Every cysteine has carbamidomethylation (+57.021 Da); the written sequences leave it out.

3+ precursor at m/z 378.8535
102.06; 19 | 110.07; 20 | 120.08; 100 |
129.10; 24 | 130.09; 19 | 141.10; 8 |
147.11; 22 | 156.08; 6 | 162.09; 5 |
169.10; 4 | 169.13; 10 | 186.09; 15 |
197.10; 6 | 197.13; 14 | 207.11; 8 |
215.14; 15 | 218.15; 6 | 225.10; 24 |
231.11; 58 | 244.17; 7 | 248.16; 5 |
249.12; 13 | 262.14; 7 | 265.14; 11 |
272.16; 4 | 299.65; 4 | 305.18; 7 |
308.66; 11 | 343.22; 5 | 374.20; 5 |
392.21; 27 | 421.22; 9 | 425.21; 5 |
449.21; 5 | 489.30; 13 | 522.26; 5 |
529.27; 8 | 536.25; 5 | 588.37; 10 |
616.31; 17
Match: EFELSHSGTK (confidence 99%)
Modified residues: none | Monoisotopic mass: 1133.5353 Da | Explained intensity: 60% | Backbone bonds with an ion: 6 of 9 | Precursor neutral mass: 1133.539 Da
Annotation:
147.11  y1
248.16  y2
305.18  y3
392.21  y4
529.27  y5
265.14  y5^2
616.31  y6
308.66  y6^2
129.10  y1-H2O
130.09  y1-NH3
374.20  y4-H2O
299.65  y6-H2O^2
102.06  a1
249.12  a2
197.10  internal SH-CO
225.10  internal SH
110.07  Imm-H
120.08  Imm-F

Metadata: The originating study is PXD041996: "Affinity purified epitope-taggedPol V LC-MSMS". The biological source of the sample is Arabidopsis thaliana. The sample: strain: T87 cell line; material: cultured cells; genotype: stably expressing 3xFLAG-10xHis-NRPE1 and GFP; extract: anti-FLAG affinity purified Pol V complex; medium: JPL3 medium. The digesting enzyme was trypsin. Spectra were recorded on Q Exactive using HCD fragmentation.